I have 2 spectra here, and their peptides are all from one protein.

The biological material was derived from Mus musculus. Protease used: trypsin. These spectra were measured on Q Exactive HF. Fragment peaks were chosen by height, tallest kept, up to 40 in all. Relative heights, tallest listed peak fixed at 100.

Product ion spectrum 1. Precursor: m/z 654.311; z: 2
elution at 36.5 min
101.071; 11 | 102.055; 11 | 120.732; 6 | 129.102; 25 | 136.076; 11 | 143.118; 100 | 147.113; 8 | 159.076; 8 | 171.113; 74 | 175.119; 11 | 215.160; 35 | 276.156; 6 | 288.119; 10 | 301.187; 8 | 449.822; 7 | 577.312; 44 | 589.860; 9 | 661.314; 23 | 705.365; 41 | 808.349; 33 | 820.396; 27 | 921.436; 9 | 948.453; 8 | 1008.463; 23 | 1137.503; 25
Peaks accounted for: a2 at 143.118, b2 at 171.113, y7 at 808.349, y10 at 1137.503, y1-H2O at 129.102, y6 at 661.314, y9 at 1008.463, immonium E at 102.055, y8 at 921.436, y1 at 147.113, y2 at 276.156
Interpretation: AVESLM(ox)AANEEK
Match confidence: very high
Alternatives: none

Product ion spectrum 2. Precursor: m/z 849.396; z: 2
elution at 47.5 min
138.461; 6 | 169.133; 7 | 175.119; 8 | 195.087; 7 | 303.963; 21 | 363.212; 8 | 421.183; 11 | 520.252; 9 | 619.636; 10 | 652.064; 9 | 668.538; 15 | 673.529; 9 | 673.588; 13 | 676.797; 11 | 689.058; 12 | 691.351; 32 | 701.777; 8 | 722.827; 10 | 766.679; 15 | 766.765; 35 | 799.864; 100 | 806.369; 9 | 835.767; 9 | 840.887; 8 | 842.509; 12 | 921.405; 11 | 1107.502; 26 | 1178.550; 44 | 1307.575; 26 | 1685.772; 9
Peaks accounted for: y15²⁺ at 799.864, y11 at 1178.550, y6 at 691.351, y12 at 1307.575, y10 at 1107.502, PGHE internal at 421.183, y8 at 921.405, y13²⁺ at 722.827, y7 at 806.369, b5 at 520.252, precursor-NH3²⁺ at 840.887, y1 at 175.119, a2 at 169.133, GH internal at 195.087
Interpretation: VPGHEASVDDNPFGTR
Match confidence: very high
Alternatives: none

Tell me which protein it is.
Liprin-beta-1 (Ppfibp1, Q8C8U0).

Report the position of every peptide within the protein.
AVESLMAANEEK (280-291), VPGHEASVDDNPFGTR (464-479).

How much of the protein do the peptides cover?
Together they cover 28 out of 969 residues (3%).